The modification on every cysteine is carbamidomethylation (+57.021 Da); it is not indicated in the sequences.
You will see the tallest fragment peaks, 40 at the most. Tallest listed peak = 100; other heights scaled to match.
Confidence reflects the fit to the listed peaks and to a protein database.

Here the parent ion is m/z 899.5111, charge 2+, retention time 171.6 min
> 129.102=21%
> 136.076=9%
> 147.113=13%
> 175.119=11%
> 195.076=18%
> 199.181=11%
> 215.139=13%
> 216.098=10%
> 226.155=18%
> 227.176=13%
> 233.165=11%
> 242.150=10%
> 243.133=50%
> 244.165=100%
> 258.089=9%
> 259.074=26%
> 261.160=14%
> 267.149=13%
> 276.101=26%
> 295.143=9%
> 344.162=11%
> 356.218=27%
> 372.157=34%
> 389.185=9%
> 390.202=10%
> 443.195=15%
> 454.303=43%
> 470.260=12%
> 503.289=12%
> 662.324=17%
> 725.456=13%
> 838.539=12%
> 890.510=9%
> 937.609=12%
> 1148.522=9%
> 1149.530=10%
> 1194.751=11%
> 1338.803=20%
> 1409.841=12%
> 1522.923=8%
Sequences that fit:
* QM[Oxidation]LAGSGTVVLGTIPIPK (very high)
Modifications: oxidation on M2; Error: +0.4 ppm; Matched intensity: 62%; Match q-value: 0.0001
Ion assignments: {"y(2)": 244.165, "y(4)": 454.303, "b(3)-NH3": 372.157, "b(2)": 276.101, "b(2)-NH3": 259.074, "y(1)-H2O": 129.102, "y(14)": 1338.803, "y(2)-H2O": 226.155, "b(4)-NH3": 443.195, "y(1)": 147.113, "int TI": 215.139, "y(7)": 725.456, "y(15)": 1409.841, "y(8)": 838.539, "y(9)": 937.609, "y(12)": 1194.751, "int AGS": 216.098, "int LAG": 242.150, "p-H2O 2+": 890.510, "b(2)-H2O": 258.089, "b(3)": 389.185, "y(16)": 1522.923}

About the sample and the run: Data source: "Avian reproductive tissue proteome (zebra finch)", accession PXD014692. Species: Taeniopygia guttata. Proteolysis: trypsin. The peptide ions were fragmented by HCD; the mass spectrometer was Q Exactive.